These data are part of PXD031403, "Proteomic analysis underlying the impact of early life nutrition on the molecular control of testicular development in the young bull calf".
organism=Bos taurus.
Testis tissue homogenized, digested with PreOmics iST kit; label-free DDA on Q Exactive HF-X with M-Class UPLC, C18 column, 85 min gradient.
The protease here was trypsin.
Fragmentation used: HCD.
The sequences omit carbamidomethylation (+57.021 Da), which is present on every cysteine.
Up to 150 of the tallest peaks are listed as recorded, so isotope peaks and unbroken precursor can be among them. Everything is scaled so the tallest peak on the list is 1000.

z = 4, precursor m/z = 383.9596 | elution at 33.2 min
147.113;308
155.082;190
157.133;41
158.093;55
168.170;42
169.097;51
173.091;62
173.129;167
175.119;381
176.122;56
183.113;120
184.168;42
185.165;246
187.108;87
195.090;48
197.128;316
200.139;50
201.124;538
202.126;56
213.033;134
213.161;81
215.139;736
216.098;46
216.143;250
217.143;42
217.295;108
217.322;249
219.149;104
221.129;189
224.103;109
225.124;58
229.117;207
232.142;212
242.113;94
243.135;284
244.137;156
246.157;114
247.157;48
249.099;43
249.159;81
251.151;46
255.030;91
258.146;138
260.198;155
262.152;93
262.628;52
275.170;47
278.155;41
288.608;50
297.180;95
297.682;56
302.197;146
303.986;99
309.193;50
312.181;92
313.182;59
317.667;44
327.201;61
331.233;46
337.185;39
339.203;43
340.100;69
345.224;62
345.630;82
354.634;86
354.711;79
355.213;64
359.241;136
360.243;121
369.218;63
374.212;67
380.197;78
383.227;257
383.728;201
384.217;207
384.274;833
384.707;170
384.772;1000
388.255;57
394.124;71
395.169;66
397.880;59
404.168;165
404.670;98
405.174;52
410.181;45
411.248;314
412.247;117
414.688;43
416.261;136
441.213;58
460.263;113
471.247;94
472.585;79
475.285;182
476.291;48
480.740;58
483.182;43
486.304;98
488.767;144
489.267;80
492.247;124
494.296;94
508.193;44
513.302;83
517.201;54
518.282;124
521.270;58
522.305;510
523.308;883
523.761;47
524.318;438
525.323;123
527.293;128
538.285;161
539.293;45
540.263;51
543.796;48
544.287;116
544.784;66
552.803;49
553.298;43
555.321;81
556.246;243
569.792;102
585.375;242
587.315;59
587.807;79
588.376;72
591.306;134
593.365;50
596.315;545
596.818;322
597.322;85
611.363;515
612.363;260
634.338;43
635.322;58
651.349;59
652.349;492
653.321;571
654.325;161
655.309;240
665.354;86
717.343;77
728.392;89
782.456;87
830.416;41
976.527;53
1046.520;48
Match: VEISQGHGHISLQK
Reliability: secure, 99%
Next best: none close
Molecular formula: C66H109N21O21 | Matched intensity: 18% | Backbone bonds with an ion: 11 of 13 | Protein: Complement C3 (LOC528040, E1B805) | Position in protein: 295-308 | Species: Bos taurus | Order not fixed by the main ion series: V1-E2, G8-H9
Fragment assignments:
147.113 → y1
201.124 → a2
202.126 → a2 isotope
229.117 → b2
258.146 → y2-17
275.170 → y2
354.711 → y6-17^2+
355.213 → y6-17^2+ isotope
388.255 → y3
397.880 → y11^3+
460.263 → y8^2+
475.285 → y4
476.291 → y4 isotope
488.767 → y9^2+
489.267 → y9^2+ isotope
521.270 → b10-17^2+
540.263 → b5-17
543.796 → y10-18^2+
544.287 → y10-17^2+
544.784 → y10-17^2+ isotope
552.803 → y10^2+
587.315 → y11-18^2+
587.807 → y11-17^2+
588.376 → y5
596.315 → y11^2+
596.818 → y11^2+ isotope
597.322 → y11^2+ 2nd isotope
782.456 → y7
976.527 → y9